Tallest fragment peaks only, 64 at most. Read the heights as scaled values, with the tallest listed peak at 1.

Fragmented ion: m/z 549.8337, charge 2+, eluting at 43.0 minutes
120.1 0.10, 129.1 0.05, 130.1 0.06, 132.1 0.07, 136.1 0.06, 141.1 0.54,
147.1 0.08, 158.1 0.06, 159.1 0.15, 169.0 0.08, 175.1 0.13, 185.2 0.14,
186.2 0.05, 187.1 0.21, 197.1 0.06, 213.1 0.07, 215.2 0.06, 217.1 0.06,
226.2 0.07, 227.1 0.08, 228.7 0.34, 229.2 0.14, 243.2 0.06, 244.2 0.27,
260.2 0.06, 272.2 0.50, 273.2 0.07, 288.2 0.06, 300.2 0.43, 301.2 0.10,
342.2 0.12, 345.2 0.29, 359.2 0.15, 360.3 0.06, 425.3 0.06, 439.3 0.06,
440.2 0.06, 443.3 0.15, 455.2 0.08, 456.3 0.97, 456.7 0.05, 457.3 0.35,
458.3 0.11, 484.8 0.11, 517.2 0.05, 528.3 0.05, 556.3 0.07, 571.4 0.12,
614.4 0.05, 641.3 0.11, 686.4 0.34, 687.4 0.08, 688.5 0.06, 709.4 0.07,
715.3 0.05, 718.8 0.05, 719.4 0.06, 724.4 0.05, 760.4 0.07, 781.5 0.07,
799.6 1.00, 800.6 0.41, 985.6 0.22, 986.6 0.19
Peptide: IWIDILTPK
Certainty: 99%
Mods: none
Calculated mass: 1097.6485 Da
Precursor error: +4.0 ppm
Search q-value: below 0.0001
From protein: Lipid-A-disaccharide synthase (Nmar_0093, A9A132)
Position in protein: 3-11
Measured neutral mass: 1097.653 Da
Explained peaks:
mz,ion
129.1,y1-18
130.1,y1-17
147.1,y1
159.1,imm W
226.2,y2-18
227.1,y2-17
244.2,y2
272.2,a2
300.2,b2
345.2,y3
458.3,y4
528.3,b4
571.4,y5
641.3,b5
686.4,y6
687.4,y6 isotope
781.5,y7-18
799.6,y7
800.6,y7 isotope
985.6,y8

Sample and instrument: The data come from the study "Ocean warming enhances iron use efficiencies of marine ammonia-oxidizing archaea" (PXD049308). The sample was obtained from Nitrosopumilus maritimus SCM1. Recorded for this sample: strain: SCM1; material: whole cells; medium: trace metal clean medium with 1 mM ammonia. Proteolysis: trypsin. The instrument in this experiment was Orbitrap Fusion. Fragment masses are of low resolution, good to about 0.5 m/z.